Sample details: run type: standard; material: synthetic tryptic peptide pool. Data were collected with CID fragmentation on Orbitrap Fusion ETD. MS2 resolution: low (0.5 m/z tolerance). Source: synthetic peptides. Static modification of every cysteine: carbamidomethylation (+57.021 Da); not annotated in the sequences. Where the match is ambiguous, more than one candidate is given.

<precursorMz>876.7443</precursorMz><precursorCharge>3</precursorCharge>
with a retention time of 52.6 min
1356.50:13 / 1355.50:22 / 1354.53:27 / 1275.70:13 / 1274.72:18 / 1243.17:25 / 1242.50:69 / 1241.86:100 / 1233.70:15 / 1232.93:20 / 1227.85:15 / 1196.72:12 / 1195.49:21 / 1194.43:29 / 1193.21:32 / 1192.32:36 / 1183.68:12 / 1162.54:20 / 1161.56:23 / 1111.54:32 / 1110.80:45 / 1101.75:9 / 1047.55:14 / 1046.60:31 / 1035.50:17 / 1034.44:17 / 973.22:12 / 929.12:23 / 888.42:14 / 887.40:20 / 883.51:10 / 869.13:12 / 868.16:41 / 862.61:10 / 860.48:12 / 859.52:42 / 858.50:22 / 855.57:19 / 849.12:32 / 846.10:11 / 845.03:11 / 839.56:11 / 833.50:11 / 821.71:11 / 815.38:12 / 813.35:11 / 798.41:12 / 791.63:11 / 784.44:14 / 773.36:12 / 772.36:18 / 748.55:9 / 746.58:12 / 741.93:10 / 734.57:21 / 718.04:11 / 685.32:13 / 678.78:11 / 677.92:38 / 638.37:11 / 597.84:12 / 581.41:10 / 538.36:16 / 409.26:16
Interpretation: SVHAYILVYDICCFDSFEYVK 0.99
Molecular formula: C122H174N26O35S2
Precursor error: +1.3 ppm
Intensity explained: 48%
Backbone bonds with an ion: 14 of 20
Neutral mass: 2627.211 Da
What each peak is:
409.26 → y(3)
538.36 → y(4)
685.32 → y(5)
772.36 → y(6)
887.40 → y(7)
1034.44 → y(8)
597.84 → y(9)++
1354.53 → y(10)
677.92 → y(10)++
734.57 → y(11)++
784.44 → b(7)
883.51 → b(8)
1046.60 → b(9)
1161.56 → b(10)
581.41 → b(10)++
1274.72 → b(11)
718.04 → b(12)++
929.12 → b(15)++
1110.80 → b(18)++
1192.32 → b(19)++
1241.86 → b(20)++
862.61 → b(14)-H2O++
773.36 → y(6) iso1
888.42 → y(7) iso1
1047.55 → b(9) iso1
1162.54 → b(10) iso1
1275.70 → b(11) iso1
1355.50 → y(10) iso1